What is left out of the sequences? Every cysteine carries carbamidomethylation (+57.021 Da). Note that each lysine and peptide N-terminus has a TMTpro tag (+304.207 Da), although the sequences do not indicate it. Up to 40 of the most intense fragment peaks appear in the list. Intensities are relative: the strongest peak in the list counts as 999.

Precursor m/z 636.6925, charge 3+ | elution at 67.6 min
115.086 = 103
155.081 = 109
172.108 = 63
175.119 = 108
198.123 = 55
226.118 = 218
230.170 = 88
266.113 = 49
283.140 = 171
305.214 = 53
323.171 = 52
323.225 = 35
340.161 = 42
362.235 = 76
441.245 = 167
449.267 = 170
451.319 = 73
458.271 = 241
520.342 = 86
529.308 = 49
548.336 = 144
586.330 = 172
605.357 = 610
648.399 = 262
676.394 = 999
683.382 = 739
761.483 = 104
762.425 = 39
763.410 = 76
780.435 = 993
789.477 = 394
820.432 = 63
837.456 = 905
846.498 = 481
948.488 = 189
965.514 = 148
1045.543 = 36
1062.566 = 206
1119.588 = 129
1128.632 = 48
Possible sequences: {"GSVGALGPQGPPGAP[Oxidation]GIR": "70%"}
Ions assigned:
115.086 = 103 = ?
155.081 = 109 = int(GP)
172.108 = 63 = ?
175.119 = 108 = y1
198.123 = 55 = int(PQ-CO)
226.118 = 218 = int(PQ)
230.170 = 88 = ?
266.113 = 49 = ?
283.140 = 171 = int(GPQ)
305.214 = 53 = tag ion
323.171 = 52 = int(PPGA)
323.225 = 35 = ?
340.161 = 42 = int(GPQG)
362.235 = 76 = b1
441.245 = 167 = y4-NH3
449.267 = 170 = b2
451.319 = 73 = ?
458.271 = 241 = y4
520.342 = 86 = a3
529.308 = 49 = y5
548.336 = 144 = b3
586.330 = 172 = y6
605.357 = 610 = b4
648.399 = 262 = a5
676.394 = 999 = b5
683.382 = 739 = y7
761.483 = 104 = a6
762.425 = 39 = ?
763.410 = 76 = y8-NH3
780.435 = 993 = y8
789.477 = 394 = b6
820.432 = 63 = y9-NH3
837.456 = 905 = y9
846.498 = 481 = b7
948.488 = 189 = y10-NH3
965.514 = 148 = y10
1045.543 = 36 = y11-NH3
1062.566 = 206 = y11
1119.588 = 129 = y12
1128.632 = 48 = b10

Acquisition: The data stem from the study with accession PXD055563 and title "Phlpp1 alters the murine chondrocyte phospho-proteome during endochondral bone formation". Derived from Mus musculus. Experimental condition: material: chondrocytes; extract: total protein (unenriched); fraction: 04. Protein digestion was performed with trypsin. Mass spectrometer: Orbitrap Fusion Lumos.